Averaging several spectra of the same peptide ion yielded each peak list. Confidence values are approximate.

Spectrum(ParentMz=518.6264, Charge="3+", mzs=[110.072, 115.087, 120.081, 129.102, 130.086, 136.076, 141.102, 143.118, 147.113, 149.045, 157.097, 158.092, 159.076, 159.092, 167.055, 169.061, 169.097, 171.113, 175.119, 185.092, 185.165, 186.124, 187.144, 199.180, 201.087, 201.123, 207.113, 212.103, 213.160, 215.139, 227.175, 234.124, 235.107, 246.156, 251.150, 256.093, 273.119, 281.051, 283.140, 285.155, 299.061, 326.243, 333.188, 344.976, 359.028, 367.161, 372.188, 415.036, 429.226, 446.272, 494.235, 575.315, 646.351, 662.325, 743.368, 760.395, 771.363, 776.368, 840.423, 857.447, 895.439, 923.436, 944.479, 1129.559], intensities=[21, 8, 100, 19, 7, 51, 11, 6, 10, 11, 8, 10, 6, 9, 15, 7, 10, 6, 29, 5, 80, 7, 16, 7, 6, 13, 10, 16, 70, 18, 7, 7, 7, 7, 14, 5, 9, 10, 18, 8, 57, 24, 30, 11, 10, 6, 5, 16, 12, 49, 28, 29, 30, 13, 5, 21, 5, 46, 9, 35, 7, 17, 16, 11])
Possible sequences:
- VLLVGQSPNAELSAR [near certain, 99%]
Modifications: none | Formula: C67H116N20O22 | Monoisotopic mass: 1552.8573 Da | Backbone bonds with an ion: 12 of 14 | Species: Escherichia coli
Interpreted peaks: internal-VG-CO at 129.102 | internal-VG at 157.097 | y(1)-NH3 at 158.092 | internal-SA at 159.076 | y(1) at 175.119 | internal-SP at 185.092 | a(2) at 185.165 | internal-LL-CO at 199.180 | internal-AE at 201.087 | internal-LS at 201.123 | internal-PN at 212.103 | b(2) at 213.160 | internal-LL at 227.175 | y(2) at 246.156 | internal-GQS at 273.119 | internal-PNA at 283.140 | internal-VGQ at 285.155 | b(3) at 326.243 | y(3) at 333.188 | y(7)-NH3++ at 372.188 | y(8)++ at 429.226 | y(4) at 446.272 | y(5) at 575.315 | y(6) at 646.351 | y(7)-NH3 at 743.368 | y(7) at 760.395 | y(8)-NH3 at 840.423 | y(8) at 857.447 | y(9) at 944.479 | y(11) at 1129.559

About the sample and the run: The sample was obtained from Escherichia coli. Fragmented by HCD.